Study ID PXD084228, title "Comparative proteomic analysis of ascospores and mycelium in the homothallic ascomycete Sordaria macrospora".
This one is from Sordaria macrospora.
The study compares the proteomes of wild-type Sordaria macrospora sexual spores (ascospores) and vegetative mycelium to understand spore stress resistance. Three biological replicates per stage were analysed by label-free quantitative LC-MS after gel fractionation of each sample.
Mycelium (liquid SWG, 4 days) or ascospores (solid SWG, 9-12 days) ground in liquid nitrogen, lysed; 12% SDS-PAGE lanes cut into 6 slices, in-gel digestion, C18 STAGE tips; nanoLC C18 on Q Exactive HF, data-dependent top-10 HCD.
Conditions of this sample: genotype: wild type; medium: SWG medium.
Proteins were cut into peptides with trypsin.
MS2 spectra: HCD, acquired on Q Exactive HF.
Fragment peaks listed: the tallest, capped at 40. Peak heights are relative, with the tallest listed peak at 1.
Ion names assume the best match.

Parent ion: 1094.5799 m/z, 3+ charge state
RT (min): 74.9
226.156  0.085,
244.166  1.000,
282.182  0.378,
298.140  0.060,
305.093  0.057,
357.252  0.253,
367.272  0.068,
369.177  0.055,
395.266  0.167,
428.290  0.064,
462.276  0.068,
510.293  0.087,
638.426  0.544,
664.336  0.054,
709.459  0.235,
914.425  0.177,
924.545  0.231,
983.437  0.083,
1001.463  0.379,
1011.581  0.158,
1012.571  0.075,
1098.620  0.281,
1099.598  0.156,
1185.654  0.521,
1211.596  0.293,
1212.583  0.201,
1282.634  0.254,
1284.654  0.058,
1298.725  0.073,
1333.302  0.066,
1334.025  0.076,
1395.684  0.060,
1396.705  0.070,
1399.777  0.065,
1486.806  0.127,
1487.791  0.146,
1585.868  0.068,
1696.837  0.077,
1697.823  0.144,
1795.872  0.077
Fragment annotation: 226.156 y2-H2O; 244.166 y2; 282.182 b3-NH3; 357.252 y3; 395.266 internal PIAL; 428.290 y4; 462.276 b4; 510.293 internal PIALD; 638.426 y6; 664.336 b6; 709.459 y7; 914.425 b8; 924.545 y9; 983.437 b9-H2O; 1001.463 b9; 1011.581 y10; 1098.620 y11; 1185.654 y12; 1211.596 b11; 1282.634 b12; 1298.725 y13; 1399.777 y14; 1486.806 y15; 1585.868 y16; 1696.837 b16
Candidates, best first: {"KAVYSDSYSPIALDSVVSTLSSSSQAPLALPK": "almost certain"}
Cleavages seen: 19 of 31; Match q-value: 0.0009; Protein: Homoserine dehydrogenase (SMACR_06351, A0A8S8ZYU5); Protein's organism: Sordaria macrospora; Order not fixed by the main ion series: K1-Y4, S5-D6, S7-Y8, P10-I11, L13-V16, S24-Q25, P27-L28, P31-K32